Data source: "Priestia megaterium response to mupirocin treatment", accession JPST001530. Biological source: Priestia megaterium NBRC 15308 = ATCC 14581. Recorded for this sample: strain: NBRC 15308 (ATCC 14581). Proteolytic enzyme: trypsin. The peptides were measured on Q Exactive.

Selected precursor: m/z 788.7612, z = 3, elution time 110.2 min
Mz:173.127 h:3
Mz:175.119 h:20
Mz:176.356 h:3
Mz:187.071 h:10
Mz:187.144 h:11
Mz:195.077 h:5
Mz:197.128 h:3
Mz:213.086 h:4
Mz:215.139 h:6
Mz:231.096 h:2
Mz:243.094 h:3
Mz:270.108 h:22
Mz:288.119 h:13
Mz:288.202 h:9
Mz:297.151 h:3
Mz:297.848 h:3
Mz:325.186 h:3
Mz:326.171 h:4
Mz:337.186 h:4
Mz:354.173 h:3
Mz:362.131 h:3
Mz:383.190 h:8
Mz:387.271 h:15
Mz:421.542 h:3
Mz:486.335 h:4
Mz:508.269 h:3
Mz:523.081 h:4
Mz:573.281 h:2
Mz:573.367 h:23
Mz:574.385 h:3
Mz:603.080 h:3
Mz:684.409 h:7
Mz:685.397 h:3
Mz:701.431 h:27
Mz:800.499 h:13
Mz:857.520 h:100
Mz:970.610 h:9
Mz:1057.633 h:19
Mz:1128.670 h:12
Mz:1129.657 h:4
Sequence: GETLYDTIETLASIGVQSVVIR
P(correct): 0.99
Other possibilities: nothing close
Molecular formula: C104H174N26O36 | Backbone bonds with an ion: 13 of 21 | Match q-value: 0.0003 | Taxon: Priestia megaterium | Stretches of unproven order: G1-E2, L4-L11
Fragment annotation:
y1	175.119
y2	288.202
y3	387.271
y4	486.335
y5	573.367
y6	701.431
y7	800.499
y8	857.520
y9	970.610
y10	1057.633
y11	1128.670
b2	187.071
b3	288.119
y6-NH3	684.409
b3-H2O	270.108
b4-H2O	383.190
int TL-CO	187.144
int TL-H2O	197.128
int ET-H2O	213.086
int TL	215.139
int ET	231.096